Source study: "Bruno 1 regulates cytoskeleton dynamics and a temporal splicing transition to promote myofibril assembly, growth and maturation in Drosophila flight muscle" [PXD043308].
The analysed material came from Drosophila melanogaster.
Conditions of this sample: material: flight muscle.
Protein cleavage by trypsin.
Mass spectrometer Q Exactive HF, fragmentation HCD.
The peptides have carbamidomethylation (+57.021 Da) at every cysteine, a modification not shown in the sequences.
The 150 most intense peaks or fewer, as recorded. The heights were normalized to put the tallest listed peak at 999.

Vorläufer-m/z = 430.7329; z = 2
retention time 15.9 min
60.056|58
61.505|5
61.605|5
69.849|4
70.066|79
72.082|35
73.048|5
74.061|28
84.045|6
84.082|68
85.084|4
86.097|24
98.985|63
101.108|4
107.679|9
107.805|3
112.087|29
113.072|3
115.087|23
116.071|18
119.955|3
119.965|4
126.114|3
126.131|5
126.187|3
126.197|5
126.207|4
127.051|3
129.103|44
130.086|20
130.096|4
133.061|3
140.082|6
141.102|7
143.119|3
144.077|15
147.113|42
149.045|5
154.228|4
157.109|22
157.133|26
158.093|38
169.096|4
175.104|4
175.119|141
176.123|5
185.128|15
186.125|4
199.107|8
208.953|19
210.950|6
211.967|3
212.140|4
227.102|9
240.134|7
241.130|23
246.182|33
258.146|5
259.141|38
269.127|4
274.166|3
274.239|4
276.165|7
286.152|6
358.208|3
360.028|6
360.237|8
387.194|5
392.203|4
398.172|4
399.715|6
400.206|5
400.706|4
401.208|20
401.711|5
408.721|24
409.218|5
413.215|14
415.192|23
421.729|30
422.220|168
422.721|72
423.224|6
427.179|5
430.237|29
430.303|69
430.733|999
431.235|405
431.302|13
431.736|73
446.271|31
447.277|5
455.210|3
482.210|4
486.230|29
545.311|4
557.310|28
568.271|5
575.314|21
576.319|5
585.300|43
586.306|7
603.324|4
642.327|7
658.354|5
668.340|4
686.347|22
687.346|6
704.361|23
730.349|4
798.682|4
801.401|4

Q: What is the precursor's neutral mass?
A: That works out to 859.451 Da: (m/z − 1.00728) × 2.

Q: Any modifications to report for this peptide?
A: No, there is none to report.

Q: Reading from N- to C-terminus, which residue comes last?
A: That is arginine (R).

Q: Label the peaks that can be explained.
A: 175.119 y1, 276.165 y2, 446.271 y4, 575.314 y5, 704.361 y6, 286.152 b2, 415.192 b3, 486.230 b4, 585.300 b5, 686.347 b6, 157.109 y1-H2O, 158.093 y1-NH3, 259.141 y2-NH3, 358.208 y3-NH3, 557.310 y5-H2O, 269.127 b2-NH3, 398.172 b3-NH3, 568.271 b5-NH3, 668.340 b6-H2O, 387.194 a3, 658.354 a6, 421.729 precursor-H2O++, 422.220 precursor-NH3++, 430.733 precursor++, 72.082 imm. V, 74.061 imm. T, 84.045 imm. E-H2O, 112.087 imm. R-NH3, 176.123 y1 isotope, 422.721 precursor-NH3++ isotope, 423.224 precursor-NH3++ 2nd isotope, 431.235 precursor++ isotope, 431.736 precursor++ 2nd isotope, 447.277 y4 isotope, 576.319 y5 isotope, 586.306 b5 isotope, 687.346 b6 isotope

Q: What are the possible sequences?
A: REEAVTR, near certain, 99%

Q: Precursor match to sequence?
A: By calculation the m/z is 430.7329, which means an error of +0.1 ppm.

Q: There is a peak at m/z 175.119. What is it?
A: Ion: y1. m/z: 175.119. Corresponds to the last residue (R), charge 1+.

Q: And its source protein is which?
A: Translocon-associated protein subunit gamma (CK01296, Q9VL69), residues 97 to 103.